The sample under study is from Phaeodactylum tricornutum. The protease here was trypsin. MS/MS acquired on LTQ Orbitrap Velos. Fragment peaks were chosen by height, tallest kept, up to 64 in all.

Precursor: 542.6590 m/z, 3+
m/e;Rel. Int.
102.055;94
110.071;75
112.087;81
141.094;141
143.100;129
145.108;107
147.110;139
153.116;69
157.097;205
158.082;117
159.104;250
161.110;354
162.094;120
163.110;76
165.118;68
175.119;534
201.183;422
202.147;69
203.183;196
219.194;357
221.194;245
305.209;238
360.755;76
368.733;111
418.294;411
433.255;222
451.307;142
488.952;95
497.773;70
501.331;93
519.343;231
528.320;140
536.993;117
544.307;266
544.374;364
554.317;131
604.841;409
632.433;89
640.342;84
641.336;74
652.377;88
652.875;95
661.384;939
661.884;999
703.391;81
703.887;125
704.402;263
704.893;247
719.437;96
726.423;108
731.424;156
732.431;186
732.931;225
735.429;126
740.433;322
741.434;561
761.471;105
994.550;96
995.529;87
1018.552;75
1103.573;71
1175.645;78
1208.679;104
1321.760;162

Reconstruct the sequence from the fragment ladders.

The precursor appears at m/z 542.6590 with charge 3+; its neutral mass is 1624.955 Da.

y-ion series, C-terminus onward, starting at 19.018 (water plus a proton):
y1 175.119: +156.101 = R
y 994.550: +819.431 = a stretch of undetermined residues
y 1208.679: +214.129 = a gap, perhaps L/I + T
Going from the last y ion to the whole peptide (MH+): 417.28 = L/I with the terminal +304.21

Reading the b ions from the N-terminus, with a proton (1.007) as the start:
b1 418.294: +417.287 = L/I with the terminal +304.21
b2 519.343: +101.049 = T
b3 632.433: +113.090 = L/I
b4 761.471: +129.038 = E

Between the cleavages of b 761.471 and y 175.119, by the precursor mass: 690.38 = a stretch of undetermined residues

Partial sequence: (itraq8)-LTLE{690.38}R. Mass does not tell L from I, so L stands for either.

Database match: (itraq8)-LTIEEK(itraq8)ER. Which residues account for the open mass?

The gap of 690.38 is EK(itraq8)E, calculated 690.386.
The peptide's calculated mass is 1624.961 Da.

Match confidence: high, 99%
Ion assignments: imm E at 102.055, imm R-17 at 112.087, y1 at 175.119, intact tag at 305.209, y3(2+) at 368.733, b1 at 418.294, y4(2+) at 433.255, y5(2+) at 497.773, b2-18 at 501.331, b2 at 519.343, p-17(3+) at 536.993, y6(2+) at 554.317, y7(2+) at 604.841, b3 at 632.433, y3-17 at 719.437, b7(2+) at 726.423, b4 at 761.471, y5 at 994.550, y7 at 1208.679